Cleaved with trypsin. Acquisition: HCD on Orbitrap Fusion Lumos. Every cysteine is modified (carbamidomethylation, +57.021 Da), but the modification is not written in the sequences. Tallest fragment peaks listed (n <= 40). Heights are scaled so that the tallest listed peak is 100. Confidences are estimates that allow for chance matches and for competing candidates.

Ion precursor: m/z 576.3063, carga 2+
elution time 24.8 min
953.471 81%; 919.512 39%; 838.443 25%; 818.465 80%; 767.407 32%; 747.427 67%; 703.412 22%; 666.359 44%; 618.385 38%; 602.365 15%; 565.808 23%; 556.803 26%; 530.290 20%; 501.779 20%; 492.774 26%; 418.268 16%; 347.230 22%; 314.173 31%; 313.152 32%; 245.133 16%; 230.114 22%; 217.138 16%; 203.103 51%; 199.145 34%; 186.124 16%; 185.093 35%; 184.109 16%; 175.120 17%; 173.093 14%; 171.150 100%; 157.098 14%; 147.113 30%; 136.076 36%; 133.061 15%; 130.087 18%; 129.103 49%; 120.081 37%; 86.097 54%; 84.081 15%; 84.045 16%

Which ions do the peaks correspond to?
* 175.120 = y1+
* 666.359 = y6+
* 767.407 = y7+
* 838.443 = y8+
* 953.471 = y9+
* 199.145 = b2+
* 314.173 = b3+
* 171.150 = a2+
* 230.114 = internal ATG
* 86.097 = immonium L/I
* 136.076 = immonium Y

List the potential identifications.
VVDATGYTLGR [99%]

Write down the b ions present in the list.
b2 and b3.

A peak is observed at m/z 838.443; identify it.
m/z 838.443 is due to y8+, that is, the last 8 residues (ATGYTLGR), charge 1+.